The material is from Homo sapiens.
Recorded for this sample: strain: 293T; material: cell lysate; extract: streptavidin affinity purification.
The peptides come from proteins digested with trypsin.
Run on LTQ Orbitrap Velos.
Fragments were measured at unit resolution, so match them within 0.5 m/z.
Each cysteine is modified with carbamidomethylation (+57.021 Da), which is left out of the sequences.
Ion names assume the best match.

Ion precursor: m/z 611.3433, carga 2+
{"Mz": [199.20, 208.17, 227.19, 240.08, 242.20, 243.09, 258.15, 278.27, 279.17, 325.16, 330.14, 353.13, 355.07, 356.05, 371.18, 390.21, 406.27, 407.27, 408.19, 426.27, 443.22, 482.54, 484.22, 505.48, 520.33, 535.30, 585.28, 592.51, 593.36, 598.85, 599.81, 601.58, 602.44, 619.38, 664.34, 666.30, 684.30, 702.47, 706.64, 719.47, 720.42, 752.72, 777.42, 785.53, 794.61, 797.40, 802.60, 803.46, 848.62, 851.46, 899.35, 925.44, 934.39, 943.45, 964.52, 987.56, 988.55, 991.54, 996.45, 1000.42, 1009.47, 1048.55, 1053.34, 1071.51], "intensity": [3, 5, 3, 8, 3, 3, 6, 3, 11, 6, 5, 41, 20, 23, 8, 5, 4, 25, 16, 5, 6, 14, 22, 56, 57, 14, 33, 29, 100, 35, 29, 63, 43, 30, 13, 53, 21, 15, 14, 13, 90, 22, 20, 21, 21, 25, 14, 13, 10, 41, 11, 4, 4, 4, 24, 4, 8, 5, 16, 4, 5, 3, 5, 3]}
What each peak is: y(2) 208.17, b(2)-H2O 240.08, b(2) 258.15, y(3) 279.17, b(3)-H2O 353.13, b(3) 371.18, y(4)-NH3 390.21, y(4) 407.27, y(8)++ 426.27, b(4)-H2O 484.22, y(5) 520.33, b(5)-H2O 585.28, y(6) 619.38, b(6)-H2O 684.30, y(7)-H2O or b(6) 702.47, y(7) 720.42, b(7)-H2O 797.40, y(8) 851.46, b(8)-H2O 925.44, b(8) 943.45, y(9) 964.52, b(9)-H2O 996.45, b(10) 1071.51
Match: EQLMTVLQAGK[+4.0251]
Reliability: confident, 99%
Formula: C52H88[2H]4N14O17S; Intensity explained: 40%; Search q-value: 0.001; Source protein: Myb-binding protein 1A (MYBBP1A, Q9BQG0); Taxon: Homo sapiens; Stretches of unproven order: E1-Q2